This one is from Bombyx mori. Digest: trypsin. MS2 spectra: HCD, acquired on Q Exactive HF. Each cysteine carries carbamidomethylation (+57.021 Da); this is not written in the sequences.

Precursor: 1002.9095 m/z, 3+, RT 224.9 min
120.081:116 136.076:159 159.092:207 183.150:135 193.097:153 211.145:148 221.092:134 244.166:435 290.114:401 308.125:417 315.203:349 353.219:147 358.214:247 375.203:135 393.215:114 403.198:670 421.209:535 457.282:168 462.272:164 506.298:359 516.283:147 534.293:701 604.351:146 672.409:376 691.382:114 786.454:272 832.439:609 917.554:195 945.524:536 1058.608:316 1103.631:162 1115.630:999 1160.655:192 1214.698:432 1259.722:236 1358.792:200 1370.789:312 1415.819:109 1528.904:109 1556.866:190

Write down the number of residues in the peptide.
The peptide has 27 residues.

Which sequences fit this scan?
  GYSLIPIFVFSILWGVVGIICPIFAPK (prob. 0.99)

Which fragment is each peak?
imm. F = 120.081, imm. Y = 136.076, imm. W = 159.092, internal IP-28 = 183.150, a2 = 193.097, internal IP = 211.145, b2 = 221.092, y2 = 244.166, b3-18 = 290.114, b3 = 308.125, y3 = 315.203, internal PIF = 358.214, a4 = 393.215, b4-18 = 403.198, b4 = 421.209, internal PIFV = 457.282, y4 = 462.272, a5 = 506.298, b5-18 = 516.283, b5 = 534.293, internal PIFVF = 604.351, y6 = 672.409, internal PIFVFS = 691.382, y7 = 832.439, y8 = 945.524, y9 = 1058.608, y10 = 1115.630, y11 = 1214.698, y13 = 1370.789, y14 = 1556.866

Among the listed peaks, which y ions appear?
y2, y3, y4, y6, y7, y8, y9, y10, y11, y13 and y14.

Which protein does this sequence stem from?
V-type proton ATPase subunit (A0A8R2M795), residues 2 to 28.

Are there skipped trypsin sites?
No, none.

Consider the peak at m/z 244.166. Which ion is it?
The ion at m/z 244.166 is y2, corresponding to the last 2 residues (PK), charge 1+.